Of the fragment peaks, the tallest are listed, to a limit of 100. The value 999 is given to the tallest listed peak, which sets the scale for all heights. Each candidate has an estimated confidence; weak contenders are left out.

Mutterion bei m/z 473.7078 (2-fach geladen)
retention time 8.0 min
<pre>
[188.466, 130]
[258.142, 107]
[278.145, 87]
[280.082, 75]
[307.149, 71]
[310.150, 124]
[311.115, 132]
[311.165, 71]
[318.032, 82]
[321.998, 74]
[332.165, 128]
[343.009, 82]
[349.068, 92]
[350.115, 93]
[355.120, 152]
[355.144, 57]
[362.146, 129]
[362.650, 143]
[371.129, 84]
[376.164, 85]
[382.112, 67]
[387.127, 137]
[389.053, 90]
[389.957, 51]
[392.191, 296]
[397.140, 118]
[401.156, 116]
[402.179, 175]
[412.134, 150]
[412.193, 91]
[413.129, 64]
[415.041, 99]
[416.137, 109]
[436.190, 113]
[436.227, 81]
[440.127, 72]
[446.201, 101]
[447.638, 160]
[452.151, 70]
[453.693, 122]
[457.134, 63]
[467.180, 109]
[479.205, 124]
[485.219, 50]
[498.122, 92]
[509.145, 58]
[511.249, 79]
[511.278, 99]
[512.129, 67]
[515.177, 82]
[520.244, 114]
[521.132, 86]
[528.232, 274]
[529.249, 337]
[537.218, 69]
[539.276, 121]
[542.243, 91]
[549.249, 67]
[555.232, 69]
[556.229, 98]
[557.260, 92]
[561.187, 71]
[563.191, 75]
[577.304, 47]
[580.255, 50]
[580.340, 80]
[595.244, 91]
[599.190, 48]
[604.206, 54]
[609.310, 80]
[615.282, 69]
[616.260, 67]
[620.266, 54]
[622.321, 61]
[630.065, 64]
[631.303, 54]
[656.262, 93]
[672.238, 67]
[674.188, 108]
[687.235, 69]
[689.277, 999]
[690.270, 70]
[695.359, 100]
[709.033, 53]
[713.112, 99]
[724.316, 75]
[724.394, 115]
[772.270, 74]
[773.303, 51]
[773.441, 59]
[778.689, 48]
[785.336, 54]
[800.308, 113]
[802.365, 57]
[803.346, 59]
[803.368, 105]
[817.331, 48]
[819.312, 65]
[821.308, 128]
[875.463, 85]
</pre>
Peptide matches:
1. GSIC[+57.0215]HGGMK	firm, 98%
Mods: carbamidomethylation on C4 | Molecular formula: C37H63N13O12S2 | Calculated monoisotopic mass: 945.4161 Da | Explained intensity: 23% | Cleavages seen: 5 of 8 | Precursor neutral mass: 945.401 Da | Cleavage: one end was not made by the enzyme | Order taken from the database: G1-S2, G6-M8
Ions assigned: 258.142 b3 | 392.191 y4 | 412.134 int C[+57.0215]HGG | 436.190 y8-H2O^2+ | 529.249 y5 | 537.218 b5-H2O | 555.232 b5 | 689.277 y6 | 785.336 y7-NH3 | 800.308 b8 | 802.365 y7

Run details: Washed sperm were sonicated in lysis buffer, and protein was quantified by BCA and digested with trypsin. Peptides were separated on a 25 cm C18 column with a nanoElute UHPLC and analysed label-free on a timsTOF Pro in PASEF mode. Sample details: organism: Macaca fascicularis; material: sperm. Proteins were subjected to digestion with trypsin. Which instrument? timsTOF Pro.